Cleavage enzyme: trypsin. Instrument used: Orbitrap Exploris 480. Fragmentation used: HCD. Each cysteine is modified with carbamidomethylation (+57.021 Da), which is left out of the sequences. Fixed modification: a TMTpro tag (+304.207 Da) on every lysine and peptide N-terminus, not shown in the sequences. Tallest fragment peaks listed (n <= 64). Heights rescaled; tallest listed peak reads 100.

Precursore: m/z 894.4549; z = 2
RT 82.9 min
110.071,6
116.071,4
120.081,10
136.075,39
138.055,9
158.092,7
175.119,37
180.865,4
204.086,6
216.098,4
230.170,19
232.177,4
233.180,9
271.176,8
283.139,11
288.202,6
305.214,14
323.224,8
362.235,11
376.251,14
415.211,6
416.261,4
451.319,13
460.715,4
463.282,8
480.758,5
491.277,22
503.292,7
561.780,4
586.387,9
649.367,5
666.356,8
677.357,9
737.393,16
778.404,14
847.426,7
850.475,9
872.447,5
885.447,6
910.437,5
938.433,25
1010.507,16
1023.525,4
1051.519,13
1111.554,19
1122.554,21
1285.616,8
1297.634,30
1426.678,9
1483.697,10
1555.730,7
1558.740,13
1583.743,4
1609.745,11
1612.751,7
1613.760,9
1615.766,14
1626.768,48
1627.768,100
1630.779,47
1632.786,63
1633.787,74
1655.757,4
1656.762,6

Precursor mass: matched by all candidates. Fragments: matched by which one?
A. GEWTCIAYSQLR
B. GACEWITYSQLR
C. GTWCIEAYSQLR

A

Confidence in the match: 99%
Peak identities:
* 136.075 = imm Y
* 158.092 = y1-NH3
* 175.119 = y1
* 271.176 = y2-NH3
* 288.202 = y2
* 305.214 = tag ion
* 362.235 = b1
* 416.261 = y3
* 463.282 = a2
* 491.277 = b2
* 503.292 = y4
* 649.367 = a3
* 666.356 = y5
* 677.357 = b3
* 737.393 = y6
* 778.404 = b4
* 850.475 = y7
* 885.447 = precursor-H2O^2+
* 910.437 = a5
* 938.433 = b5
* 1010.507 = y8
* 1023.525 = a6
* 1051.519 = b6
* 1111.554 = y9
* 1122.554 = b7
* 1285.616 = b8
* 1297.634 = y10
* 1426.678 = y11